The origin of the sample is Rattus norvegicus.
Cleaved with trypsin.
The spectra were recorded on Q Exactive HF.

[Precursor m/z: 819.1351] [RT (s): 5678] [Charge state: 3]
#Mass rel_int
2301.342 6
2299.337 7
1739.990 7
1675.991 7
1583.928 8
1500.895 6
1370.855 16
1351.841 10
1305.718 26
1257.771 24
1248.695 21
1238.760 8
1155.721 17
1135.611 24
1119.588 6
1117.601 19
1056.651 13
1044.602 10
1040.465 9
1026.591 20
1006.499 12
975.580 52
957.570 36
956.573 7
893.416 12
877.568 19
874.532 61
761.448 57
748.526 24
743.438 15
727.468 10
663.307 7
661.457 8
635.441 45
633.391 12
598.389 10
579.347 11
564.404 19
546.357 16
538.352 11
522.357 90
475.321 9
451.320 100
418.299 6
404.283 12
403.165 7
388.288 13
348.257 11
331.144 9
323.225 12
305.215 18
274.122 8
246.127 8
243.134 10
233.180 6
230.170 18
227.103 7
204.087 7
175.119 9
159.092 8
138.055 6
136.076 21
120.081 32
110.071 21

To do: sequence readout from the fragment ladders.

Precursor neutral mass is 2454.383 Da (m/z 819.1351, charge state 3+).

y series, read from the C-terminus, beginning at water plus a proton (19.018):
y1 451.320: +432.302 = K(+304.21)
y2 522.357: +71.037 = A
y3 635.441: +113.084 = L/I
y4 748.526: +113.085 = L/I
y5 877.568: +129.042 = E
Delta (MH+ - last y): 1577.82 = a gap of unknown composition

Starting from a proton (1.007), the b series reads from the N-terminus:
b1 404.283: +403.276 = V with the terminal +304.21
b2 475.321: +71.038 = A
b3 546.357: +71.036 = A
b4 633.391: +87.034 = S
b5 761.448: +128.057 = Q
b6 874.532: +113.084 = L/I
b7 975.580: +101.048 = T
b8 1135.611: +160.031 = C(+57.02)
b9 1248.695: +113.084 = L/I
b10 1305.718: +57.023 = G

Between the cleavages of b 1305.718 and y 877.568, by the precursor mass: 273.11 = a mass that would fit C(+57.02) + L/I, or S + W

These singly charged ions give only part of the sequence: (tmtpro)-VAASQLTC(cam)LG{273.11}ELLAK(tmtpro). L stands for leucine or isoleucine, which have the same mass.

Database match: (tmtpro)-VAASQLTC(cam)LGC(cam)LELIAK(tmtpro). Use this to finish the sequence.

- C(cam)L: calculated 273.115, observed 273.11
Total: 2454.384 Da calculated, 2454.383 Da from the precursor.

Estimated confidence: 99%
Peak assignments: y1 (451.320), y2 (522.357), b6 (874.532), b5 (761.448), b7 (975.580), y3 (635.441), b7-H2O (957.570), b10 (1305.718), b8 (1135.611), y4 (748.526), b9 (1248.695), y5 (877.568), b8-H2O (1117.601), cleaved tag (305.215), b3 (546.357), b5-H2O (743.438), b4 (633.391), b1 (404.283), internal-LE (243.134), internal-C(cam)LG (331.144), b2 (475.321), internal-C(cam)L (274.122), internal-C(cam)L-CO (246.127), internal-C(cam)LE (403.165)